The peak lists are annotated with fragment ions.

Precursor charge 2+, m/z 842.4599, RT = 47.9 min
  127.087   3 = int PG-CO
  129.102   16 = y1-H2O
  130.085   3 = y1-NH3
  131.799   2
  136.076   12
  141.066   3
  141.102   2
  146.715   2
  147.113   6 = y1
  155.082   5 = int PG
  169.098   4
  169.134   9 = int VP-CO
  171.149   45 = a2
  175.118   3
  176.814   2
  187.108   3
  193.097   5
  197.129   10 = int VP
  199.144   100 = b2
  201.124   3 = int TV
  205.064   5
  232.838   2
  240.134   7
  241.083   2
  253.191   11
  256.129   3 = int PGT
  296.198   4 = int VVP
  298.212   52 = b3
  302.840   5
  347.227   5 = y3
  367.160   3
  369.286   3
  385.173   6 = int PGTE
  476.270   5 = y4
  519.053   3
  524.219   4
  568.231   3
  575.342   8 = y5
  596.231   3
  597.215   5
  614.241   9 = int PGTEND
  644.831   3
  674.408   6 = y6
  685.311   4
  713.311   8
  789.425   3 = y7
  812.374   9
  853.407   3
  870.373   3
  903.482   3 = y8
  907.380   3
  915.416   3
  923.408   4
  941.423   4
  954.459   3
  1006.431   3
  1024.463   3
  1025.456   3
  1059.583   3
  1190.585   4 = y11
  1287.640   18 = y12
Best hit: VVVVPGTENDVVETVK (99%)
Modifications: none; Precursor mass error: -2.3 ppm; Matched intensity: 68%; Bonds covered: 11 of 15; Precursor neutral mass: 1682.905 Da; Peptide ends: one end was not made by the enzyme; Residues the ladder does not order: G6-E8, T14-V15

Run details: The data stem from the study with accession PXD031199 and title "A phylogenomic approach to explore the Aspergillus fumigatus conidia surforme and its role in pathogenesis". Experimental condition: material: conidial surface peptides (trypsin shaving); medium: potato dextrose agar. For digestion, trypsin was used. The mass spectrometer was Q Exactive HF.